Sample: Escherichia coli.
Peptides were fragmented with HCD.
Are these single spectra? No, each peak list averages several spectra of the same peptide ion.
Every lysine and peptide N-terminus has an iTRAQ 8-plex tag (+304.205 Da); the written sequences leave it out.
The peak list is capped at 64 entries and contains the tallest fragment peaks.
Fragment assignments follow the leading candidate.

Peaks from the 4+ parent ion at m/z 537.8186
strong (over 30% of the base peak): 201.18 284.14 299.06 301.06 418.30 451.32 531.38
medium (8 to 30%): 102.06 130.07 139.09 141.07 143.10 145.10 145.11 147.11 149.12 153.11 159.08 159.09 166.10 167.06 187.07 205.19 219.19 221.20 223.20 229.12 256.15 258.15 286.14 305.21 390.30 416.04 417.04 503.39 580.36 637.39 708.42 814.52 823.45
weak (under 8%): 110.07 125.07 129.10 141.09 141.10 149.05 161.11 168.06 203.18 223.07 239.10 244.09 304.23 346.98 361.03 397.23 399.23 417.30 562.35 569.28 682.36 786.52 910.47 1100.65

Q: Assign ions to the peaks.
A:
m/z 102.06: imm. E
m/z 159.09: imm. W
m/z 244.09: DAG internal
m/z 286.14: IDG internal
m/z 305.21: tag ion
m/z 390.30: a1
m/z 397.23: LPW internal
m/z 399.23: IDGL internal
m/z 418.30: b1
m/z 451.32: y1
m/z 503.39: a2
m/z 531.38: b2
m/z 562.35: y2-H2O
m/z 569.28: PWIDG internal
m/z 580.36: y2
m/z 637.39: y3
m/z 682.36: PWIDGL internal
m/z 708.42: y4
m/z 786.52: a4
m/z 814.52: b4
m/z 823.45: y5

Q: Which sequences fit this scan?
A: LLPWIDGLLDAGEK (0.99)

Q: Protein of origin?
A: Fructose-bisphosphate aldolase class 2 (fbaA, P0AB71), residues 116 to 129.